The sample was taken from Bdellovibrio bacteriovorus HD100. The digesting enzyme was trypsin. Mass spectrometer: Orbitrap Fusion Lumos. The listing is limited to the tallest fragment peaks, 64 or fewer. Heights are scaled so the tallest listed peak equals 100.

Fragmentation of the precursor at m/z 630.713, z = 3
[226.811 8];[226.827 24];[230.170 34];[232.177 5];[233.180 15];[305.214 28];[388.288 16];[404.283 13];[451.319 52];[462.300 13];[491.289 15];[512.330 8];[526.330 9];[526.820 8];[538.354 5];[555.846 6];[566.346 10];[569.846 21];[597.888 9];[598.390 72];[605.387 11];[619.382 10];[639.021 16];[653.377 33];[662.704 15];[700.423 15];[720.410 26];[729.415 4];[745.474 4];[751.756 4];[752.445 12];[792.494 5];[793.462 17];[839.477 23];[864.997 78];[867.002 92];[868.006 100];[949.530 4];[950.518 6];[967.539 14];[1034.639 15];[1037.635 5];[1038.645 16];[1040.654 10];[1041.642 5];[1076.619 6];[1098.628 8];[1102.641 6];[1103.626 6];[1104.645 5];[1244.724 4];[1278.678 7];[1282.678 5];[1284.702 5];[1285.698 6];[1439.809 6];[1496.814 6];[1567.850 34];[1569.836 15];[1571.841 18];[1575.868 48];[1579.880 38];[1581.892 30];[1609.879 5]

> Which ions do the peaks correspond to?
451.319 = y1; 566.346 = y2; 653.377 = y3; 752.445 = y4; 839.477 = y5; 967.539 = y6; 700.423 = y7²⁺; 491.289 = b1; 462.300 = b2²⁺; 526.330 = b3²⁺; 569.846 = b4²⁺; 619.382 = b5²⁺; 1439.809 = b7; 720.410 = b7²⁺; 949.530 = y6-H2O; 950.518 = y6-NH3; 305.214 = tag ion

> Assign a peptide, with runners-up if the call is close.
(tmtpro)-WK(tmtpro)QSVSDK(tmtpro) (confident, 99%)